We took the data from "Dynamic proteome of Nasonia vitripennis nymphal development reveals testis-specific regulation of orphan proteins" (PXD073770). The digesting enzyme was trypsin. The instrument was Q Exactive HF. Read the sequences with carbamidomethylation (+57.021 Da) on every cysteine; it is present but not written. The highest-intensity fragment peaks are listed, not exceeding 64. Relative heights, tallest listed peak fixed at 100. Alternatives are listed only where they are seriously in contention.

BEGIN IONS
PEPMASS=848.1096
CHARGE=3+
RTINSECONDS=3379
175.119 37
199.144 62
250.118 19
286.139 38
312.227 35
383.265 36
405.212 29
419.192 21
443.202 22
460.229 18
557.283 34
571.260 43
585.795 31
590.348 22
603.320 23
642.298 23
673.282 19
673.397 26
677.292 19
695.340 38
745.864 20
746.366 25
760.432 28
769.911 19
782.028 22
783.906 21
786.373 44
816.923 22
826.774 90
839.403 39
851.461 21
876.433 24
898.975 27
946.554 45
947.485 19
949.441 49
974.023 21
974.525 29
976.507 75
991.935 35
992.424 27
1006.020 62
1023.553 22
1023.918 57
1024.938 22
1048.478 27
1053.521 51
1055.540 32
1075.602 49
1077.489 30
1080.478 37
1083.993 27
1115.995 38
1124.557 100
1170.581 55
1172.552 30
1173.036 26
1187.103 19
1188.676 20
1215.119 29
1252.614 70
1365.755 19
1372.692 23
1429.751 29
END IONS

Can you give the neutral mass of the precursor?
2541.307 Da, calculated as (m/z − 1.00728) × 3.

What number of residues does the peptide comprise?
Its length is 23 residues.

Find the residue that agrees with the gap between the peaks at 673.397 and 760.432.
The residue mass of serine (S) is 87.032, which matches the gap of 87.035.

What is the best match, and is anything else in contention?
IGDFVVDRPM[Oxidation]IIGHESSGTVIQR
Confidence in the match: almost certain, 99%

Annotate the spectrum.
175.119 y1; 673.397 y6; 760.432 y7; 976.507 y9; 557.283 y10^2; 1170.581 y11; 585.795 y11^2; 898.975 y16^2; 1006.020 y18^2; 1055.540 y19^2; 1215.119 y22^2; 286.139 b3; 746.366 b7; 1429.751 b13; 783.906 b14^2; 947.485 y17-18^2; 974.023 y18-64^2; 1023.553 y19-64^2; 1365.755 b13-64; 826.774 p-64^3; 419.192 internal GDFV; 974.525 y18-64^2 iso1

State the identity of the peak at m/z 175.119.
Ion y1 is the peak at m/z 175.119: the last residue (R), charge 1+.